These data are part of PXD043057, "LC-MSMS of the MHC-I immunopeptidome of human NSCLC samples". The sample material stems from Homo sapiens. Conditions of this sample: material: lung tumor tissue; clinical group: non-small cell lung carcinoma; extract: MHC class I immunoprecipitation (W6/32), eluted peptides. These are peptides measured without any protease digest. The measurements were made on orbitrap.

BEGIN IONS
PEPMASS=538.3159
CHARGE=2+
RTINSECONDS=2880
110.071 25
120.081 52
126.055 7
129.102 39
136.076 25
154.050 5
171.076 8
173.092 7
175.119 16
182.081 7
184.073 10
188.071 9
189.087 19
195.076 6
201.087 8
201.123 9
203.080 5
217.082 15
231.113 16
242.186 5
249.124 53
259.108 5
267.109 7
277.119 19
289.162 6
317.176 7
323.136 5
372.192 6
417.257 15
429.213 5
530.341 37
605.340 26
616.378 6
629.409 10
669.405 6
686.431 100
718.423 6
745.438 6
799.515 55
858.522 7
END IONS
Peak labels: 175.119 -> y1, 289.162 -> y2, 417.257 -> y3, 530.341 -> y4, 629.409 -> y5, 686.431 -> y6, 799.515 -> y7, 277.119 -> b2, 669.405 -> y6-NH3, 259.108 -> b2-H2O, 372.192 -> b3-H2O, 429.213 -> b4-H2O, 249.124 -> a2, 242.186 -> int. LK, 120.081 -> imm(F)
Rank 1: EFLGVLKNR [near certain, 99%]
Mods: none
Calculated monoisotopic mass: 1074.6186 Da
Mass error: -1.2 ppm
Intensity explained: 57%
Backbone bonds with an ion: 7 of 8
Protein: Calcium uptake protein 2, mitochondrial (MICU2, Q8IYU8)
Location: 386-394
Residues the ladder does not order: E1-F2